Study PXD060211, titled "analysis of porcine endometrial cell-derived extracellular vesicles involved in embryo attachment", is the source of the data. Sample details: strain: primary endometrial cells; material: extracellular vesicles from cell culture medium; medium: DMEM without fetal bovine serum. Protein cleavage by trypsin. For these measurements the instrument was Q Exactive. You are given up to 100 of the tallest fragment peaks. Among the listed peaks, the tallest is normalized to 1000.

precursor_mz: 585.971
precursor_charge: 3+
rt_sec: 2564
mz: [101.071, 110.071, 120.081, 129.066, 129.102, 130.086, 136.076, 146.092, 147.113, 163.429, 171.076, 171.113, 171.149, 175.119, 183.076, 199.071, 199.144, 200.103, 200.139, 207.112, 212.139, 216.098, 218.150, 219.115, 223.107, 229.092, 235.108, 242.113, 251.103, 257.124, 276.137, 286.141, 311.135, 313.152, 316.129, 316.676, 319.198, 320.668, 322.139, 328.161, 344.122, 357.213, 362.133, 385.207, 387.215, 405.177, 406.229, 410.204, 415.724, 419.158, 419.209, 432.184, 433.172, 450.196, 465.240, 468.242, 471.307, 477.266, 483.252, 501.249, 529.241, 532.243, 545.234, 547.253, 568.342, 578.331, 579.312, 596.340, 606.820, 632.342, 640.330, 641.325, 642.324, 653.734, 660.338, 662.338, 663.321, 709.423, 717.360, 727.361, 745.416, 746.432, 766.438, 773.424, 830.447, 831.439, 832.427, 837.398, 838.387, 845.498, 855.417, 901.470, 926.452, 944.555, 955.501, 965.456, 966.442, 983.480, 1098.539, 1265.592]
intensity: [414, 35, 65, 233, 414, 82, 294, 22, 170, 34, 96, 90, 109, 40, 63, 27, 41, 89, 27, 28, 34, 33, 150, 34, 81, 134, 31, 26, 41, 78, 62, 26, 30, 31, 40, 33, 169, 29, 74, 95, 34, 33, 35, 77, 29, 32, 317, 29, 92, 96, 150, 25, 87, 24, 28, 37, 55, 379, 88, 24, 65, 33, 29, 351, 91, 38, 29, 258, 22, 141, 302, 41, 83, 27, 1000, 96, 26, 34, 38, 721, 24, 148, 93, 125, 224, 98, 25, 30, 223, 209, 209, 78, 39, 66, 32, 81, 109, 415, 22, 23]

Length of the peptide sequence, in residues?
A total of 17 residues.

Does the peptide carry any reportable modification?
Yes. The peptide carries the following: oxidation on M2.

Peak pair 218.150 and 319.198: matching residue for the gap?
Between the peaks lies a gap of 101.048, matching threonine (T), for which the residue mass is 101.048.

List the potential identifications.
KM[Oxidation]VGDIIGAQSYASTAK - 99%

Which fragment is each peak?
imm Q = 101.07; internal GA = 129.07; y1-H2O = 129.10; y1-NH3 = 130.09; imm Y = 136.08; y1 = 147.11; internal IG = 171.11; internal AQ = 200.10; y2-H2O = 200.14; internal YA-CO = 207.11; b2-CH4SO = 212.14; internal QS = 216.10; y2 = 218.15; internal SY-CO = 223.11; internal YA = 235.11; internal SY = 251.10; internal GAQ = 257.12; b2 = 276.14; internal GDI = 286.14; y3 = 319.20; y6++ = 320.67; internal SYA = 322.14; internal VGDI = 385.21; b7++ = 387.22; y4 = 406.23; b8++ = 415.72; internal M[Oxidation]VGD = 419.16; y8-H2O++ = 419.21; internal AQSY = 450.20; y5 = 477.27; b5-H2O = 529.24; b5 = 547.25; b6-CH4SO = 596.34; a6 = 632.34; y6 = 640.33; b6-H2O = 642.32; b6 = 660.34; b7-CH4SO = 709.42; y7 = 727.36; b7 = 773.42; b8 = 830.45; y8-NH3 = 838.39; y8 = 855.42; y9 = 926.45; y10-NH3 = 966.44; y10 = 983.48

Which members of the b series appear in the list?
b2, b5, b6, b7 and b8.

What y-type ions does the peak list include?
y1, y2, y3, y4, y5, y6, y7, y8, y9 and y10.

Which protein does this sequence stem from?
Interferon induced transmembrane protein 3 (IFITM3, A0A0B8RSR9), residues 87 to 103.